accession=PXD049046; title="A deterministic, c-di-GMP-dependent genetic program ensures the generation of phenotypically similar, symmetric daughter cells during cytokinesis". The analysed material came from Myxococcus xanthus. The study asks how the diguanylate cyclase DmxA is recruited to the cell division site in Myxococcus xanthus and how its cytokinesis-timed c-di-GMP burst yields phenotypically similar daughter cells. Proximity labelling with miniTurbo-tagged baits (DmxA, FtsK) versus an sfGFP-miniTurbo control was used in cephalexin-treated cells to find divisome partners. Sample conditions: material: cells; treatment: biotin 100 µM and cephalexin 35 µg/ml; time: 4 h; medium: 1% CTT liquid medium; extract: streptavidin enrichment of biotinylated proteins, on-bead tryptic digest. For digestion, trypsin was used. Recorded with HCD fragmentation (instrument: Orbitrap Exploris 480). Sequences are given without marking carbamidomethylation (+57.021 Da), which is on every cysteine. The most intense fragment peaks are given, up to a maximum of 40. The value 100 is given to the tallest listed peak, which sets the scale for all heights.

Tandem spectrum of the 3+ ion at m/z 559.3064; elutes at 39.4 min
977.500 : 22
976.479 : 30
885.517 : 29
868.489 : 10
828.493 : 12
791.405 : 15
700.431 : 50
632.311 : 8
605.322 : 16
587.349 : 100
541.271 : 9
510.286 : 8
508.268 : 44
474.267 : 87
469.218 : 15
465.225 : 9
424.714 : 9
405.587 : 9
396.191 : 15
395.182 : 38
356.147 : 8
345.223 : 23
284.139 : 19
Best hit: AHWLPWGQLIEAVR
Reliability: near certain, 99%
Other contenders: none close
Theoretical neutral mass: 1674.8994 Da
Error: -1.2 ppm
Matched intensity: 85%
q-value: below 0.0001
Protein: SAM-dependent methyltransferase (BHS09_10905, A0AAE6FY80)
Protein positions: 110-123
Organism: Myxococcus xanthus
Explained peaks: 587.35 [y5] | 474.27 [y4] | 700.43 [y6] | 508.27 [b4] | 395.18 [b3] | 976.48 [b8] | 885.52 [y8] | 345.22 [y3] | 284.14 [internal PW] | 605.32 [b5] | 469.22 [internal PWGQ] | 791.41 [b6] | 828.49 [y7] | 868.49 [y8-NH3] | 424.71 [b7++]